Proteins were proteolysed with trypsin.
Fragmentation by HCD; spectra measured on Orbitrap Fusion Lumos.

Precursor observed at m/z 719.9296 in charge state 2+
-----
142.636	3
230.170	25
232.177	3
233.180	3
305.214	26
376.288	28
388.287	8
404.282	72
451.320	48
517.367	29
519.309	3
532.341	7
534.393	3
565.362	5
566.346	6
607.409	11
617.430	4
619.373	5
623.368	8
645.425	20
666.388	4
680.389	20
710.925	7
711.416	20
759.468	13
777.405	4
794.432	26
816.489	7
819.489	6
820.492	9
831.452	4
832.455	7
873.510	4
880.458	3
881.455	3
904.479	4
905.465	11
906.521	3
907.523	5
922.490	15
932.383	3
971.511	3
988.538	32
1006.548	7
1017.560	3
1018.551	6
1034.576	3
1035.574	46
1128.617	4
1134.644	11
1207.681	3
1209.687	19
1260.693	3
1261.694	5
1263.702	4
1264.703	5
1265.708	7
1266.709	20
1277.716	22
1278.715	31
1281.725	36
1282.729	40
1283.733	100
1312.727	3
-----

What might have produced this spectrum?
1) [+304.2071]-VLQNGGDK[+304.2071] (confidence 99%)

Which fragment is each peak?
404.282: b1
451.320: y1
1035.574: y7
988.538: b7
517.367: b2
376.288: a1
305.214: whole tag
794.432: y5
711.416: precursor-NH3(2+)
680.389: y4
645.425: b3
922.490: y6
759.468: b4
905.465: y6-NH3
623.368: y3
710.925: precursor-H2O(2+)
816.489: b5
1018.551: y7-NH3
566.346: y2
904.479: y6-H2O
873.510: b6
777.405: y5-NH3
617.430: a3
1017.560: y7-H2O
971.511: b7-NH3
Probable co-eluting peptide: [+304.2071]-VQSPDGVK[+304.2071]/2 at m/z 719.43, with b2 532.341, y3 607.409, b3 619.373, y5 819.489, b5 831.452, y6 906.521, y7 1034.576